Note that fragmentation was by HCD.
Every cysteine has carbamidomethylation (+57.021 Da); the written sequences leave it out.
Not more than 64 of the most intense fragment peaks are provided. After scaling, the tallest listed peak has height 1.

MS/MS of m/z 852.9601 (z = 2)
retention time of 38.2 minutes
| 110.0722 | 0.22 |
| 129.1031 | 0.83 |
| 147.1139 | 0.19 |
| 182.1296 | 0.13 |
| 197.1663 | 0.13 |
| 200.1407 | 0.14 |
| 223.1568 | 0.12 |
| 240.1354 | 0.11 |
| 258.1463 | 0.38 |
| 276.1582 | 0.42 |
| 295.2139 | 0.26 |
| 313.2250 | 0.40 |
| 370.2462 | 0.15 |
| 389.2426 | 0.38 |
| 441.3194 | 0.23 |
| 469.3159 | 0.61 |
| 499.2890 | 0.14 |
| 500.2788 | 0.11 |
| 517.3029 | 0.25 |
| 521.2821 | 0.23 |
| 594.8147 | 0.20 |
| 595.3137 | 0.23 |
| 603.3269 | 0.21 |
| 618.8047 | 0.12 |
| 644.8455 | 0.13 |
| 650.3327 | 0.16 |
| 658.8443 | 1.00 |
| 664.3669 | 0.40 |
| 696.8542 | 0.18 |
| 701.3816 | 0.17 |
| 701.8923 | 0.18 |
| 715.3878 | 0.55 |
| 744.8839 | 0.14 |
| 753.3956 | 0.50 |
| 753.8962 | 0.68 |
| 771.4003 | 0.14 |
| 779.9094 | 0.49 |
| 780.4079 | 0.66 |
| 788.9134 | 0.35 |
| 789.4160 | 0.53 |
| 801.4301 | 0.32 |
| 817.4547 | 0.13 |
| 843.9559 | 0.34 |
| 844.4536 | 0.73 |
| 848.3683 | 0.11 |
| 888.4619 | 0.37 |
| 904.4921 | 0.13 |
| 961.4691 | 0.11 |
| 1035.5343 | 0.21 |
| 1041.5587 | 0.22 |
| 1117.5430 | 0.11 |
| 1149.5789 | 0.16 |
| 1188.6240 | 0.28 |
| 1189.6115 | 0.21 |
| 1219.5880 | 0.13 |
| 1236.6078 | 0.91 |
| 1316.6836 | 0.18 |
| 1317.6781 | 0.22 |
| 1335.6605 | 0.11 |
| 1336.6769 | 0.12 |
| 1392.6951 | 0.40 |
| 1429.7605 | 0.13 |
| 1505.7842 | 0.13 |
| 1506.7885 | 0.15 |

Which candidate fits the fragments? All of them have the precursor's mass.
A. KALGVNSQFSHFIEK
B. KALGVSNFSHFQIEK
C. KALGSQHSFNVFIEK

B; KALGVSNFSHFQIEK.

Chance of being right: 99%
Assigned peaks: 110.07 immonium H, 129.10 y1-18, 147.11 y1, 182.13 b2-18, 200.14 b2, 258.15 y2-18, 276.16 y2, 295.21 b3-18, 313.23 b3, 370.25 b4, 389.24 y3, 441.32 a5, 469.32 b5, 499.29 y4-18, 500.28 y4-17, 517.30 y4, 521.28 b10^2+, 594.81 b11^2+, 595.31 b11^2+ isotope, 618.80 y10^2+, 650.33 b12-17^2+, 658.84 b12^2+, 664.37 y5, 696.85 y12^2+, 715.39 b13^2+, 744.88 y13-17^2+, 753.40 y13^2+, 753.90 y13^2+ isotope, 771.40 b14-17^2+, 779.91 b14^2+, 780.41 y14-17^2+, 788.91 y14^2+, 789.42 y14^2+ isotope, 801.43 y6, 817.45 b8, 843.96 precursor-18^2+, 844.45 precursor-17^2+, 888.46 y7, 904.49 b9, 1035.53 y8, 1041.56 b10, 1149.58 y9, 1188.62 b11, 1219.59 y10-17, 1236.61 y10, 1316.68 b12, 1317.68 y11-18, 1392.70 y12, 1429.76 b13, 1505.78 y13, 1506.79 y13 isotope